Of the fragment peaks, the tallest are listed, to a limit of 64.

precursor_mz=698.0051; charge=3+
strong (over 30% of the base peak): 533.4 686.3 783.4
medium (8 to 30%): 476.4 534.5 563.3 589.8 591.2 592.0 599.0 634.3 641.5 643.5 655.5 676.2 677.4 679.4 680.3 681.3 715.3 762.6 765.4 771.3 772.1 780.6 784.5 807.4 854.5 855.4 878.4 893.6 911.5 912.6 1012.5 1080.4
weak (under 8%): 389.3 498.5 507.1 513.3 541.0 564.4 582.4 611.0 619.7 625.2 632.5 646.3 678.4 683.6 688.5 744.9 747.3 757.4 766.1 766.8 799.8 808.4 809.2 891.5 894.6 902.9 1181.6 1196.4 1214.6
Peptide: YKDGVIMASDTGASYGSTLR
P(correct): 99%
Mods: none | Mass error: -0.4 ppm | Share of listed intensity explained: 62% | Bond coverage: 11 of 19 | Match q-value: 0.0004 | Neutral mass: 2090.993 Da | Order not fixed by the main ion series: Y1-V5, S9-D10, S14-Y15, S17-T18, L19-R20
Peak identities:
  476.4 y4+
  533.4 y5+
  783.4 y7+
  854.5 y8+
  911.5 y9+
  1012.5 y10+
  507.1 y10++
  1214.6 y12+
  643.5 y13++
  563.3 b5+
  676.2 b6+
  807.4 b7+
  878.4 b8+
  1080.4 b10+
  541.0 b10++
  1181.6 b11+
  591.2 b11++
  619.7 b12++
  655.5 b13++
  780.6 b15++
  902.9 b18++
  679.4 y6-NH3+
  599.0 y12-H2O++
  765.4 y15++ or y7-H2O+
  534.5 y5+ 13C
  784.5 y7+ 13C
  808.4 b7+ 13C
  855.4 y8+ 13C
  912.6 y9+ 13C

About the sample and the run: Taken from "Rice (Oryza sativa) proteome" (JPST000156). Material from Oryza sativa was analysed. Recorded for this sample: material: undifferentiated cultured cells; extract: tryptic digest. Digest: trypsin. Instrument = LTQ Orbitrap. Low-resolution MS/MS; allow 0.5 m/z on fragment masses.